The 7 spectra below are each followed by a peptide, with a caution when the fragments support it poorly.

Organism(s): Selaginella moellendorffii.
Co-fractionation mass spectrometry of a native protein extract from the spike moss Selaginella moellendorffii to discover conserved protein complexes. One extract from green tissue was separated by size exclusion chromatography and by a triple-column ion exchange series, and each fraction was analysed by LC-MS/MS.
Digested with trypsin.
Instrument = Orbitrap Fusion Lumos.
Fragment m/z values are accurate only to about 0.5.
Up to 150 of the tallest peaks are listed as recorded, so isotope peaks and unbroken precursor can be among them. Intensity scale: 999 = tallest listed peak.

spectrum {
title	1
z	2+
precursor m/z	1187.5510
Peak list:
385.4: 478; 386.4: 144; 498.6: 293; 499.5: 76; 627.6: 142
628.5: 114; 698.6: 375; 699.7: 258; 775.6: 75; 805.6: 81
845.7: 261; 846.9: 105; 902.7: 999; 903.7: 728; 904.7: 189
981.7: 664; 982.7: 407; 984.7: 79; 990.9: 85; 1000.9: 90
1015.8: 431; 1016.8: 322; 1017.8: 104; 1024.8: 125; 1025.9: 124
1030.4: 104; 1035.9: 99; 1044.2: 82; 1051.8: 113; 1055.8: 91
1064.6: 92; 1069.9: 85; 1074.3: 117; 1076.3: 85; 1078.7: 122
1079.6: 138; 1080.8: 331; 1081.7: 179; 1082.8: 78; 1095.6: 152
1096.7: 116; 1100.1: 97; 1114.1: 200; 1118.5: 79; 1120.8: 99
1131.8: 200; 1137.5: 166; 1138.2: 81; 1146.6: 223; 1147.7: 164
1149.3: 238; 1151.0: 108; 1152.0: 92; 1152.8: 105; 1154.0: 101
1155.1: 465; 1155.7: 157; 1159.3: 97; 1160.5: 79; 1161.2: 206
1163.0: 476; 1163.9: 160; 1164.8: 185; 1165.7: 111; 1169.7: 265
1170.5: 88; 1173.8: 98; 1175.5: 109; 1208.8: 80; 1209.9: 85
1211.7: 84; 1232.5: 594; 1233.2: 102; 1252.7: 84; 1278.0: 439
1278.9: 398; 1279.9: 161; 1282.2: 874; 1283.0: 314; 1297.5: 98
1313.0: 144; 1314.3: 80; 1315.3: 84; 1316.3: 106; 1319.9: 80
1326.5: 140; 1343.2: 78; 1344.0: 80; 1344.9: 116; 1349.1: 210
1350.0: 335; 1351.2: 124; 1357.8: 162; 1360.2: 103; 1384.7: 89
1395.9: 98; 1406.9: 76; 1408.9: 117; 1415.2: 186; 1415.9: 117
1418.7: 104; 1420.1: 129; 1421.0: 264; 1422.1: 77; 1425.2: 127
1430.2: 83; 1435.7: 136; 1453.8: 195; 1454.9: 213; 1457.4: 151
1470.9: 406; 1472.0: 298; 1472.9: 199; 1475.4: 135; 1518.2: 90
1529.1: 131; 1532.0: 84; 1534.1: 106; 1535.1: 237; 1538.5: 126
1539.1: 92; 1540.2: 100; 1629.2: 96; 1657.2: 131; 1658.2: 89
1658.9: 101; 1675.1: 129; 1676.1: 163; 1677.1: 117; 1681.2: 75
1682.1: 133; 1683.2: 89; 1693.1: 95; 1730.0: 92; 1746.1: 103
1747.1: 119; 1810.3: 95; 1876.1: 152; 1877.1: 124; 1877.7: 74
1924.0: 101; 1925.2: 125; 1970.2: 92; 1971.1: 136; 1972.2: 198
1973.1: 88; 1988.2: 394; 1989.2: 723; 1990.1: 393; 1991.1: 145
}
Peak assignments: 385.4 -> y3 +PIR | 498.6 -> y4 +I | 627.6 -> y5 +E | 698.6 -> y6 +A | 845.7 -> y7 +F | 902.7 -> y8 +G | 1015.8 -> y9 +L | 1163.0 -> y10 +F | 1278.0 -> y11 +D | 775.6 -> y14++ +NSA | 1681.2 -> y15 +M | 1924.0 -> y17 +DQ | 1095.6 -> b10 | 1357.8 -> b12 +DF | 1470.9 -> b13 +L | 1988.2 -> b18 | 386.4 -> y3 iso1 | 499.5 -> y4 iso1 | 846.9 -> y7 iso1 | 903.7 -> y8 iso1 | 1016.8 -> y9 iso1 | 1096.7 -> b10 iso1 | 1163.9 -> y10 iso1 | 1278.9 -> y11 iso1 | 1472.0 -> b13 iso1 | 1925.2 -> y17 iso1
Putative peptide: VM(+15.99)DSDQMNSADFLGFAEIPIR isolated at M+2
Probability: 0.60
Also possible: VMDSDQM(+15.99)NSADFLGFAEIPIR isolated at M+2 (0.30); VM(+15.99)DSDQMN(+0.98)SADFLGFAEIPIR isolated at M+1 (0.10)
Taxon: Selaginella moellendorffii; Neutral mass: 2373.087 Da (M+2 peak)

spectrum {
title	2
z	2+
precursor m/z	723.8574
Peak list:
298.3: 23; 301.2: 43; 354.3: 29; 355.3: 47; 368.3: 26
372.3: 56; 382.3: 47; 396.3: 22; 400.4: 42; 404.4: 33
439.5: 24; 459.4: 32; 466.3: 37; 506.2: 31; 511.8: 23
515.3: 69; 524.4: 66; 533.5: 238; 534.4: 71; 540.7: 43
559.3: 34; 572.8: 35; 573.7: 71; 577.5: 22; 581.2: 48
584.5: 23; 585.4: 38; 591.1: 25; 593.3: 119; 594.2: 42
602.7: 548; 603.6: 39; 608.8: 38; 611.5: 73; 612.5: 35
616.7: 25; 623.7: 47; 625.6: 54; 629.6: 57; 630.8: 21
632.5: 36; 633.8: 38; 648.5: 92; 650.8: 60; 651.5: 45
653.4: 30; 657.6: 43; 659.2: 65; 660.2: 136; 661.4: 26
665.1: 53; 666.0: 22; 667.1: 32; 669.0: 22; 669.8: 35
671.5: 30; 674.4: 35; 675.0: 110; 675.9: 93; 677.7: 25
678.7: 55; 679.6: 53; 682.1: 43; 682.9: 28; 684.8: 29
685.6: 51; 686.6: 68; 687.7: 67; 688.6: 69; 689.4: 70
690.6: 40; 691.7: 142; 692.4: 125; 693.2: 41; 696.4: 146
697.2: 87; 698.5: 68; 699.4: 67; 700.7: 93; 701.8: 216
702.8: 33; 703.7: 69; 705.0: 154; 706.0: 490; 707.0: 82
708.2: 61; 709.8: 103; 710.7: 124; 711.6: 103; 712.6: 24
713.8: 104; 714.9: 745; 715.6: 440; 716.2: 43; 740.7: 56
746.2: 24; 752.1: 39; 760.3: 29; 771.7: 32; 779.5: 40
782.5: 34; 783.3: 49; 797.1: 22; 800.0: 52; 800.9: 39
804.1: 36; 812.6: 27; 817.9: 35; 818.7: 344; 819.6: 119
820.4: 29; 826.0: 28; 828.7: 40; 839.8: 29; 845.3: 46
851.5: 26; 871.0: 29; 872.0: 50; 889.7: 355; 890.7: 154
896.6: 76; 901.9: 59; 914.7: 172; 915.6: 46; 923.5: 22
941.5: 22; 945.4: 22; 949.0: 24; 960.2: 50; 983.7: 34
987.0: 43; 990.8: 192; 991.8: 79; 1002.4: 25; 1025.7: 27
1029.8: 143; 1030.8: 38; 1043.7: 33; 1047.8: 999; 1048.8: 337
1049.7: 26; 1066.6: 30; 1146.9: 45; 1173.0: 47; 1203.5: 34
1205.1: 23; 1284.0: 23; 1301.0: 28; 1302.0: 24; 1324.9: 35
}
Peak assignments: 533.5 -> y4 | 648.5 -> y5 +D | 818.7 -> y7 +VA | 889.7 -> y8 +A | 990.8 -> y9 +T | 1047.8 -> y10 +G | 602.7 -> y12++ +GV | 660.2 -> y13++ +N(+0.98) | 301.2 -> b4 | 400.4 -> b5 +V | 629.6 -> b8 +GTA | 914.7 -> b11 +VAD | 1043.7 -> b12 +E | 1029.8 -> y10-H2O | 439.5 -> b6-H2O | 611.5 -> b8-H2O | 710.7 -> b9-H2O | 714.9 -> precursor-H2O++ | 534.4 -> y4 iso1 | 819.6 -> y7 iso1 | 890.7 -> y8 iso1 | 915.6 -> b11 iso1 | 991.8 -> y9 iso1 | 1048.8 -> y10 iso1
Putative peptide: AGN(+0.98)GVGTAVADEKEK
Probability: 0.95
Chemical formula: C59H99N17O25; Error: +0.3 ppm; Taxon: Selaginella moellendorffii; Neutral mass: 1445.700 Da; Residues whose order the peaks leave open: A1-G2, V9-A10, K13-K15

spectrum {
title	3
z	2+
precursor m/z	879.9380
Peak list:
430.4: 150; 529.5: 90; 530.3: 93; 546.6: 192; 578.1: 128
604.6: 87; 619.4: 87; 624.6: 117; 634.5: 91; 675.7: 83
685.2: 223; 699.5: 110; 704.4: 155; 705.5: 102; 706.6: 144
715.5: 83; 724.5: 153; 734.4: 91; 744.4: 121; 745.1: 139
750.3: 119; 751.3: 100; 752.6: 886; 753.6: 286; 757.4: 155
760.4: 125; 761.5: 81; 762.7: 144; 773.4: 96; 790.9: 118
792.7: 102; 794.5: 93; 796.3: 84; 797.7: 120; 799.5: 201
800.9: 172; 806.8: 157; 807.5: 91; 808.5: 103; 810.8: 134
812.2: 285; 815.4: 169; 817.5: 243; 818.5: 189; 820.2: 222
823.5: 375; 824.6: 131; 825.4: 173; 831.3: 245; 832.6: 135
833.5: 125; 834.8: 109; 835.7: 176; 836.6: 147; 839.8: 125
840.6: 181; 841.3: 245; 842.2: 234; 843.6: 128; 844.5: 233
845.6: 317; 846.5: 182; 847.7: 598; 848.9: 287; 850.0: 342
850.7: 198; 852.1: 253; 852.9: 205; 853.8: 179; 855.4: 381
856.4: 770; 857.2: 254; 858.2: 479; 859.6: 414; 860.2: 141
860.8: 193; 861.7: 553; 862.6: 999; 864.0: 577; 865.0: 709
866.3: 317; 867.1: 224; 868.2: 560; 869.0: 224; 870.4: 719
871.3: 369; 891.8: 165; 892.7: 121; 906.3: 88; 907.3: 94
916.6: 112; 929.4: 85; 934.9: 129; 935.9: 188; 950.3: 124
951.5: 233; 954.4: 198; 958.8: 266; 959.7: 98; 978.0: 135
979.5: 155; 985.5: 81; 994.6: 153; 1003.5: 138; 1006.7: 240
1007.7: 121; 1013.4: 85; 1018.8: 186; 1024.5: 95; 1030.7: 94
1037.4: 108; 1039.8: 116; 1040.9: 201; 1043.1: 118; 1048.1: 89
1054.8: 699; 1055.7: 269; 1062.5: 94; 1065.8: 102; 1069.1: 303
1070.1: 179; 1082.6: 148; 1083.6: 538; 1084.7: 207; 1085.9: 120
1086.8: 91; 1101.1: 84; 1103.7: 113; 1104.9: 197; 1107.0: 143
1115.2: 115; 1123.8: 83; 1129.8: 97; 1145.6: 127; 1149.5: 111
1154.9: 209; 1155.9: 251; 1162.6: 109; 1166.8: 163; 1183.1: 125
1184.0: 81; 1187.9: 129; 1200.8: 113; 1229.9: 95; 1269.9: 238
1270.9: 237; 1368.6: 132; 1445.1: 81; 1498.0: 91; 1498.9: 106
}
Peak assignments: 430.4 -> y4 | 752.6 -> y7 +PPK | 1083.6 -> y10 +SDE | 1368.6 -> y13 +VDA | 744.4 -> b7-H2O | 734.4 -> a7 or y7-H2O | 870.4 -> precursor-H2O++ | 753.6 -> y7 iso1 | 1084.7 -> y10 iso1
Putative peptide: IFEVDASDEPPKPGEK isolated at M+1
Probability: 0.95
Chemical formula: C78H120N18O28; Neutral mass: 1757.861 Da (M+1 peak); Residues whose order the peaks leave open: I1-E3, V4-A6, S7-E9, P10-K12, P13-K16

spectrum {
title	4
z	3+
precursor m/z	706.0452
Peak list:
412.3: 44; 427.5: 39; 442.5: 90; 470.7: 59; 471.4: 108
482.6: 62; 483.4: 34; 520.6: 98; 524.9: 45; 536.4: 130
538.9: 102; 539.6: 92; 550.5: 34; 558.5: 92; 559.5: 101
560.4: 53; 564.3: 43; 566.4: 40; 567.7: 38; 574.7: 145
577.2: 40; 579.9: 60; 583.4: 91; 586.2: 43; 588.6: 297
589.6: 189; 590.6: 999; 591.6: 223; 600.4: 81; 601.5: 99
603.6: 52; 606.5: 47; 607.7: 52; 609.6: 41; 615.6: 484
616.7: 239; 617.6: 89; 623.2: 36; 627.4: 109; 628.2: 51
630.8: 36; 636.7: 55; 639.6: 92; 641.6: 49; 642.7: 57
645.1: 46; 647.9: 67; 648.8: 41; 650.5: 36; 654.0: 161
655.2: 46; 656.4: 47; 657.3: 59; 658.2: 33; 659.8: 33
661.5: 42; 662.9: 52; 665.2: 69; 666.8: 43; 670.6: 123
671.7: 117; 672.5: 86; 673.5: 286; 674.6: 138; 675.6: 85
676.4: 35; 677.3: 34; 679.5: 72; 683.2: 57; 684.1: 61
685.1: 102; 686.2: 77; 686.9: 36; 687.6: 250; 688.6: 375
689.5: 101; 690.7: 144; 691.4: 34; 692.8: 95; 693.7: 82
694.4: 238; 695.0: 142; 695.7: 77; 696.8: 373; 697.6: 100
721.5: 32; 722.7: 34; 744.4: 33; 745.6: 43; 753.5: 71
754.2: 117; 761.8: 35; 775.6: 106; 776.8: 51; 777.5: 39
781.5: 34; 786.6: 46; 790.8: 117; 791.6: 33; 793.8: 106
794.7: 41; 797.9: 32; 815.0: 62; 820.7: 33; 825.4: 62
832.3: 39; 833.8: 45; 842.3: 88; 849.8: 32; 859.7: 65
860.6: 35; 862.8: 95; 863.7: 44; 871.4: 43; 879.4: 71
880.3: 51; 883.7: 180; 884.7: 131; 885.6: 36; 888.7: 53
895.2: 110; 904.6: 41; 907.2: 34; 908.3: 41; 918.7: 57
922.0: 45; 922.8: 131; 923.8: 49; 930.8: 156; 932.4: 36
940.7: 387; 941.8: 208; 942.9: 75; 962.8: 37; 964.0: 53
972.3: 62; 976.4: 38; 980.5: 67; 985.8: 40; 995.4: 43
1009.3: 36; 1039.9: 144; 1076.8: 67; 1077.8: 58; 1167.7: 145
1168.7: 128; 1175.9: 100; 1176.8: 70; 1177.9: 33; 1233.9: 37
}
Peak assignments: 536.4 -> y5 | 673.5 -> y6 +H | 786.6 -> y7 +L | 883.7 -> y8 +P | 442.5 -> y8++ | 940.7 -> y9 +G | 1039.9 -> y10 +V | 520.6 -> y10++ | 685.1 -> y13++ +DTL | 922.8 -> y17++ | 615.6 -> y17+++ | 862.8 -> b8 | 1076.8 -> b10 +TL | 538.9 -> b10++ | 1175.9 -> b11 +V | 588.6 -> b11++ | 790.8 -> b15++ | 674.6 -> y6 iso1 | 863.7 -> b8 iso1 | 884.7 -> y8 iso1 | 1077.8 -> b10 iso1 | 1176.8 -> b11 iso1
Putative peptide: VGDPLKHDTLVGPLHSSQSK isolated at M+1
Probability: 0.99
Chemical formula: C92H151N27O30; Taxon: Selaginella moellendorffii; Neutral mass: 2115.114 Da (M+1 peak); Residues whose order the peaks leave open: V1-D3, P4-H7, T9-L10, S16-K20

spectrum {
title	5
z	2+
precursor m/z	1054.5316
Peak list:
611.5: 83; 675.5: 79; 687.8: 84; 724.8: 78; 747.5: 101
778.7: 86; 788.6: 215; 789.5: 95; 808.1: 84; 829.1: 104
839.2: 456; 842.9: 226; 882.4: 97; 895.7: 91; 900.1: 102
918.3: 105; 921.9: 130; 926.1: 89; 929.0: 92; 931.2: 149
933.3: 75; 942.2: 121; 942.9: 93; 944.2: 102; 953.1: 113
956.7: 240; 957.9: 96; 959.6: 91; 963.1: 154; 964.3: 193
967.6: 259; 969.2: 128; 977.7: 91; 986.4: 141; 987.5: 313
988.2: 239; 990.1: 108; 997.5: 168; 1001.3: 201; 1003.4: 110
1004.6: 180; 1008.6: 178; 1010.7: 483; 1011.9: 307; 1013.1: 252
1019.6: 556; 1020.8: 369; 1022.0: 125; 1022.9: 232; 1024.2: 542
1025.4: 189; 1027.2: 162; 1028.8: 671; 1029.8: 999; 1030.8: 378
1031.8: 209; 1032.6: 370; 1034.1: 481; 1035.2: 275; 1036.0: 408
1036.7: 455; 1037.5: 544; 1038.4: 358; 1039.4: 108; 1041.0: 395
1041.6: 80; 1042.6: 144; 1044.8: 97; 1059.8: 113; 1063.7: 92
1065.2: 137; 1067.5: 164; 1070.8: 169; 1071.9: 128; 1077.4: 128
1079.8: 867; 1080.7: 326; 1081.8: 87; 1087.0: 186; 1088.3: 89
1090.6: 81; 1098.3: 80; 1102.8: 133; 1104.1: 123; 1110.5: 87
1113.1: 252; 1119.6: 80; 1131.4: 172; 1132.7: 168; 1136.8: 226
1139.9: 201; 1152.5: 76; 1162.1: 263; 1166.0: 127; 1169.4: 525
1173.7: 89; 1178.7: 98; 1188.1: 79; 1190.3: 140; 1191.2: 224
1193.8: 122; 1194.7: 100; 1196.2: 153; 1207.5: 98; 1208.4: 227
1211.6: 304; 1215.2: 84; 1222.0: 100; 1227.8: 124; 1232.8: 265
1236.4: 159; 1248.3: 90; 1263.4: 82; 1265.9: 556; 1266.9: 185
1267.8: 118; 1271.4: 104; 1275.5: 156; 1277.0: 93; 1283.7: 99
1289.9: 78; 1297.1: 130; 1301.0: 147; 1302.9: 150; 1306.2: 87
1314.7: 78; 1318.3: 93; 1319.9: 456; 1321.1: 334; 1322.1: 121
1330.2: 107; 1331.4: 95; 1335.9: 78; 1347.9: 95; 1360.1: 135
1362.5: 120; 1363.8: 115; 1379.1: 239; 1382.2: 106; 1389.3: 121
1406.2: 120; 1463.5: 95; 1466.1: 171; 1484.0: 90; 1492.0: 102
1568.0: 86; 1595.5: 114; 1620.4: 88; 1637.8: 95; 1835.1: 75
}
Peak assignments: 895.7 -> y9 | 1079.8 -> y11 +PS | 1178.7 -> y12 +V | 1265.9 -> y13 +S | 1492.0 -> y15 +LI | 842.9 -> b8 | 1028.8 -> b10 +SV | 1010.7 -> b10-H2O | 1011.9 -> b10-H2O iso1 | 1080.7 -> y11 iso1 | 1266.9 -> y13 iso1
Putative peptide: GTDKDVLISVPSSTASSTDAR isolated at M+1
Probability: 0.30
Neutral mass: 2107.049 Da (M+1 peak)

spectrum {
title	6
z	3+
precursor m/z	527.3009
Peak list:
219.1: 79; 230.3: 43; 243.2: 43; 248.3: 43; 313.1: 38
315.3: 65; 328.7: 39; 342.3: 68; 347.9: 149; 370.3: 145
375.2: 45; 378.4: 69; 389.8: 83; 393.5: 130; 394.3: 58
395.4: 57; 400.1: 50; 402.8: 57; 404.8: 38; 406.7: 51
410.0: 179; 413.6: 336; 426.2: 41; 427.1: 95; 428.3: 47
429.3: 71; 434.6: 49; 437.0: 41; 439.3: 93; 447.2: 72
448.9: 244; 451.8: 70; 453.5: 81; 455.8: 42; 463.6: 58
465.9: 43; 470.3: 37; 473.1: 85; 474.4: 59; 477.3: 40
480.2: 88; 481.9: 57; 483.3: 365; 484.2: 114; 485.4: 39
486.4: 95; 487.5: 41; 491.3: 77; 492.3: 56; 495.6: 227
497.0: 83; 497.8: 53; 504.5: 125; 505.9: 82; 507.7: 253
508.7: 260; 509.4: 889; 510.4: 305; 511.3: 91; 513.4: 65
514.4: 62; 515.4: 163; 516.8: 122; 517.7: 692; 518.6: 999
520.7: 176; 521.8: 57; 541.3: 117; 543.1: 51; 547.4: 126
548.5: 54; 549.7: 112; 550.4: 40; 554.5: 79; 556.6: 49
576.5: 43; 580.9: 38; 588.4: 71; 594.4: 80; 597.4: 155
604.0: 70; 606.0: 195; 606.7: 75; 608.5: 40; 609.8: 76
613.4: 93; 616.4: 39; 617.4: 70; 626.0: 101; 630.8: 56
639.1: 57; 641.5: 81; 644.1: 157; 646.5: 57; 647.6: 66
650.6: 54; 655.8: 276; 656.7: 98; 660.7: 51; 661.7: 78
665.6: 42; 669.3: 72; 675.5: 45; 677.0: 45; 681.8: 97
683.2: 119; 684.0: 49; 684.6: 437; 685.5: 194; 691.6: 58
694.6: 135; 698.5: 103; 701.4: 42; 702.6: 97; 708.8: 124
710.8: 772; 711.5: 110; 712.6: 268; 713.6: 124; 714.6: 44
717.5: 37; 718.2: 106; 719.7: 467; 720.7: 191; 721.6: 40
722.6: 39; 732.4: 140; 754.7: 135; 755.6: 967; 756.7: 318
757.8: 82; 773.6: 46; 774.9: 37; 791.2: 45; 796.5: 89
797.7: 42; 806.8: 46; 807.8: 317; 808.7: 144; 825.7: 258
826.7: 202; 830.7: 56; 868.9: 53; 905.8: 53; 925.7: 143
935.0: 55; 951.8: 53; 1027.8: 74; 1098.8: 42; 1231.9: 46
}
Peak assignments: 393.5 -> y3 +VFK | 684.6 -> y5 +W(+3.99)T | 755.6 -> y6 +A | 925.7 -> y8 +GI | 549.7 -> y10++ +AT | 606.0 -> y11++ +I | 655.8 -> y12++ +V | 719.7 -> y14++ +GA | 370.3 -> b5 | 483.3 -> b6 +I | 554.5 -> b7 +A | 712.6 -> b9 +TG | 825.7 -> b10 +I | 413.6 -> b10++ | 448.9 -> b11++ +A | 644.1 -> b14++ +W(+3.99)TV | 708.8 -> b15-H2O++ | 484.2 -> b6 iso1 | 685.5 -> y5 iso1 | 713.6 -> b9 iso1 | 756.7 -> y6 iso1
Putative peptide: AAGAVIATGIAW(+3.99)TVFK
Probability: 0.85
Chemical formula: C74H118N18O20; Error: +2.5 ppm; Neutral mass: 1578.881 Da; Residues whose order the peaks leave open: G3-A4, W12-T13, F15-K16

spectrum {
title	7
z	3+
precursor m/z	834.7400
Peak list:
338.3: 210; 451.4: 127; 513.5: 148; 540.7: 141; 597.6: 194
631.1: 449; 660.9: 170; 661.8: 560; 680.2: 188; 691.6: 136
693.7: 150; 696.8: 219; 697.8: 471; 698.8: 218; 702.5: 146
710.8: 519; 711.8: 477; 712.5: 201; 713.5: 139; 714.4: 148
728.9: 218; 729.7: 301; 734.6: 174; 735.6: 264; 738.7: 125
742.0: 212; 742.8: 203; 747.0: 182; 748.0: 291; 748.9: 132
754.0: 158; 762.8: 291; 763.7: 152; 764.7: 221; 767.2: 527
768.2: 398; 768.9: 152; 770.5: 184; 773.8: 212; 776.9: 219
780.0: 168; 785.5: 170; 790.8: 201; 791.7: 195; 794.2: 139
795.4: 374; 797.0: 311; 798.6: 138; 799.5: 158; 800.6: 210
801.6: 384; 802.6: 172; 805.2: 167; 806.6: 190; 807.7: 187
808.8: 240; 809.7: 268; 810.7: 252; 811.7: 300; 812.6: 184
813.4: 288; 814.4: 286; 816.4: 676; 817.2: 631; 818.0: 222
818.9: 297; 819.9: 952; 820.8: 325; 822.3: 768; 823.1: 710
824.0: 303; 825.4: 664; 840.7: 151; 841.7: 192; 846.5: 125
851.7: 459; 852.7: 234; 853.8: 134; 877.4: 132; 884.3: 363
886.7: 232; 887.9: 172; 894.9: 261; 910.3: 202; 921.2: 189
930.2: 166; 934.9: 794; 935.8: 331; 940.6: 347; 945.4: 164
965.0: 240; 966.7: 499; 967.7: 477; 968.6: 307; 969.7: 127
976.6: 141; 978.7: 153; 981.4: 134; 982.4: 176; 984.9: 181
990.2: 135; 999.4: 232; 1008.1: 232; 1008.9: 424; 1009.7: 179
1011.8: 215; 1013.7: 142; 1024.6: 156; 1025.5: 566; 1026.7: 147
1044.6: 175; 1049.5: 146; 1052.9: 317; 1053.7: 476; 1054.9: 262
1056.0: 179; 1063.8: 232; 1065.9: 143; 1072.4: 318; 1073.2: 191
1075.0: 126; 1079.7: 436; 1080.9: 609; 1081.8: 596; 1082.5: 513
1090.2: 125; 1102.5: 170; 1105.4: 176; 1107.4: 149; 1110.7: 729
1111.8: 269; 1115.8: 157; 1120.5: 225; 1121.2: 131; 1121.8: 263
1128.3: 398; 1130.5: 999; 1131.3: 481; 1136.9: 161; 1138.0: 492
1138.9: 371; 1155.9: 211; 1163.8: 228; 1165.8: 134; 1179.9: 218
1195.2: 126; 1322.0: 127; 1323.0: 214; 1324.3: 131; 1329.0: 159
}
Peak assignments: 819.9 -> y16++ | 884.3 -> y17++ +E | 934.9 -> y18++ +T | 1008.9 -> y19++ +M(+15.99) | 1130.5 -> y21++ +DE | 1195.2 -> y22++ +E | 921.2 -> b8
Putative peptide: IEDEM(+15.99)TEGGSVLSGILEQ(+0.98)LHATR
Probability: 0.70
Neutral mass: 2501.198 Da